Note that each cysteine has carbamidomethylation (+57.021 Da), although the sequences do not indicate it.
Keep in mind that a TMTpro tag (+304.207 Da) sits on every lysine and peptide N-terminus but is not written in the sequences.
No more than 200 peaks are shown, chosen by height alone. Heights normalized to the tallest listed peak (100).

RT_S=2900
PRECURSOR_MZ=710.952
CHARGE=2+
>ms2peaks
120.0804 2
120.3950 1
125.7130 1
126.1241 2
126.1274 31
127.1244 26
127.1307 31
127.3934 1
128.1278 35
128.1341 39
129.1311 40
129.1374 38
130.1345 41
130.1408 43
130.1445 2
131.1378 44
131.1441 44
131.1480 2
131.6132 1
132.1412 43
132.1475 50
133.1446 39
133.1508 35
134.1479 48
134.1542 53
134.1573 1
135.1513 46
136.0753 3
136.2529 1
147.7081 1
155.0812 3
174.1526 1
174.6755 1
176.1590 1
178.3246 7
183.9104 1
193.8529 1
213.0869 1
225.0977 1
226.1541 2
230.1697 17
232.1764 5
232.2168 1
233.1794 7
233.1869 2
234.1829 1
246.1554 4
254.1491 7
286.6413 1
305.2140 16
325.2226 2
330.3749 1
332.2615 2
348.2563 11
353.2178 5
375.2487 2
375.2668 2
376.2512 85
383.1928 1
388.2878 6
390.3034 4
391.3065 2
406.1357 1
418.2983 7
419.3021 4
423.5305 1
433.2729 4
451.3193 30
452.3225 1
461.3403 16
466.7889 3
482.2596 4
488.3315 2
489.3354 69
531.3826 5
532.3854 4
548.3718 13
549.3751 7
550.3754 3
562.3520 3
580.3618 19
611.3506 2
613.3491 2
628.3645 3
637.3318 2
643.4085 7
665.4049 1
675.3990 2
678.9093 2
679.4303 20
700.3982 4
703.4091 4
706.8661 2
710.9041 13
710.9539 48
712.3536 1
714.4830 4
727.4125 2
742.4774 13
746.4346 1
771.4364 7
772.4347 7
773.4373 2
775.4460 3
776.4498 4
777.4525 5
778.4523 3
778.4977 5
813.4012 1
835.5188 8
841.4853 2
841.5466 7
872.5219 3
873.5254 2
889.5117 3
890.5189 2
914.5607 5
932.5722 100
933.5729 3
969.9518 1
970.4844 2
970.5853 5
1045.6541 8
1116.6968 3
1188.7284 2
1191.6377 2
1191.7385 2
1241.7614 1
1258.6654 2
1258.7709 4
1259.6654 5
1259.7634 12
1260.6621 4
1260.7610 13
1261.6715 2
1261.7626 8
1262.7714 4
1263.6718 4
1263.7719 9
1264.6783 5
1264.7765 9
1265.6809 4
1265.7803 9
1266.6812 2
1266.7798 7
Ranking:
- AIPGVVEK - 99%
Molecular formula: C53[13C]14H115N11[15N]4O17; Cleavages seen: 7 of 7; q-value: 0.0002; Protein: Exosome RNA helicase MTR4 (MTREX, P42285); Position in protein: 597-604; Taxon: Homo sapiens; Neutral mass: 1419.889 Da
What each peak is: 126.1241 is tag reporter | 126.1274 is tag reporter | 127.1244 is tag reporter | 127.1307 is tag reporter | 128.1278 is tag reporter | 128.1341 is tag reporter | 129.1311 is tag reporter | 129.1374 is tag reporter | 130.1345 is tag reporter | 130.1408 is tag reporter | 130.1445 is tag reporter | 131.1378 is tag reporter | 131.1441 is tag reporter | 131.1480 is tag reporter | 132.1412 is tag reporter | 132.1475 is tag reporter | 133.1446 is tag reporter | 133.1508 is tag reporter | 134.1479 is tag reporter | 134.1542 is tag reporter | 134.1573 is tag reporter | 135.1513 is tag reporter | 155.0812 is internal-PG | 254.1491 is internal-PGV | 305.2140 is whole tag | 348.2563 is a1 | 353.2178 is internal-PGVV | 376.2512 is b1 | 451.3193 is y1 | 452.3225 is y1 isotope | 461.3403 is a2 | 466.7889 is y6++ | 482.2596 is internal-PGVVE | 489.3354 is b2 | 562.3520 is y2-H2O | 580.3618 is y2 | 643.4085 is b4 | 679.4303 is y3 | 710.9539 is precursor++ | 714.4830 is a5 | 742.4774 is b5 | 778.4977 is y4 | 835.5188 is y5 | 841.5466 is b6 | 914.5607 is y6-H2O | 932.5722 is y6 | 933.5729 is y6 isotope | 970.5853 is b7 | 1045.6541 is y7

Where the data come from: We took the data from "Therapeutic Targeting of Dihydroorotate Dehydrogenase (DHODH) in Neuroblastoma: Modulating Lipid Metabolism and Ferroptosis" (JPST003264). The sample analysed here came from Homo sapiens. The study tests whether the multi-kinase inhibitor Regorafenib acts through DHODH inhibition in neuroblastoma. Proteomes of SK-N-BE(2)C cells treated with Regorafenib or DMSO were compared with DHODH shRNA knockdown and LacZ control cells, three biological replicates each. All samples were multiplexed in one TMTpro 18-plex set and fractionated. The sample: strain: SK-N-BE(2)C; material: cells; medium: DMEM with 10% fetal bovine serum; mixed conditions: Regorafenib vs DMSO vehicle, DHODH shRNA knockdown vs LacZ control; fraction: fraction 7. Protein cleavage by trypsin. These are HCD spectra acquired on Orbitrap Fusion Lumos.